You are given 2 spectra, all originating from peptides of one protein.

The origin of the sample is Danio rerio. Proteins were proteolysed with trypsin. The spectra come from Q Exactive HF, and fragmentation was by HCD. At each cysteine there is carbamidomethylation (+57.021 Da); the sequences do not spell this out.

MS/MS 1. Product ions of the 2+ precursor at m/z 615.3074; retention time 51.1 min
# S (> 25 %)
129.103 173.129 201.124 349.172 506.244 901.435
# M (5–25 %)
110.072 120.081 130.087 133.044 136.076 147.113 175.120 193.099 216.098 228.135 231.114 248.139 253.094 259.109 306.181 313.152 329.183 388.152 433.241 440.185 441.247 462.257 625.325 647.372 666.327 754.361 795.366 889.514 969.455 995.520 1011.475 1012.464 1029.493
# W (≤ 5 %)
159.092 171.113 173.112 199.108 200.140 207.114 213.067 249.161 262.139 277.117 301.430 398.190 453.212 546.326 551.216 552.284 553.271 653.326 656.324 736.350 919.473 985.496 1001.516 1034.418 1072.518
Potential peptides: {"SIQFEYISDK": "99%"}
Ions assigned:
120.08 → Imm-F
129.10 → y1-H2O
130.09 → y1-NH3
136.08 → Imm-Y
147.11 → y1
173.13 → a2
201.12 → b2
259.11 → internal-FE-H2O
262.14 → y2
277.12 → internal-FE
329.18 → b3
349.17 → y3
440.19 → internal-FEY
462.26 → y4
506.24 → y8-H2O++
625.33 → y5
736.35 → y6-H2O
754.36 → y6
901.44 → y7
1011.48 → y8-H2O
1012.46 → y8-NH3
1029.49 → y8

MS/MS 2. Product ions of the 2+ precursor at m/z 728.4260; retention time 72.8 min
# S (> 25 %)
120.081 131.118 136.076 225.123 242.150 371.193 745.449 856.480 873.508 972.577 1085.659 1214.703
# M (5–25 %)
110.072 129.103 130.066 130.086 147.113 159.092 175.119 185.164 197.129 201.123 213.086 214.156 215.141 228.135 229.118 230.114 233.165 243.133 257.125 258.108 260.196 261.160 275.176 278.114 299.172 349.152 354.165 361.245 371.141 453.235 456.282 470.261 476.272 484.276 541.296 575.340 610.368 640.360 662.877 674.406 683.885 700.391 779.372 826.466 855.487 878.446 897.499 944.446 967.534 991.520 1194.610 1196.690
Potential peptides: {"IQELVQAVVDTLK": "99%"}
Ions assigned:
129.10 → y1-H2O
130.09 → y1-NH3
147.11 → y1
197.13 → internal-TL-H2O
214.16 → a2
215.14 → internal-TL
225.12 → b2-NH3
228.14 → internal-VQ
230.11 → internal-QE-CO
242.15 → b2
243.13 → internal-EL
258.11 → internal-QE
260.20 → y2
299.17 → internal-VQA
354.17 → b3-NH3
361.25 → y3
371.19 → b3
456.28 → a4
470.26 → internal-QELV
476.27 → y4
484.28 → b4
575.34 → y5
662.88 → y12-H2O++
674.41 → y6
745.45 → y7
855.49 → y8-H2O
856.48 → y8-NH3
873.51 → y8
972.58 → y9
1085.66 → y10
1196.69 → y11-H2O
1214.70 → y11

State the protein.
Apolipoprotein B-100 (apoba, A0A8N7T7N7).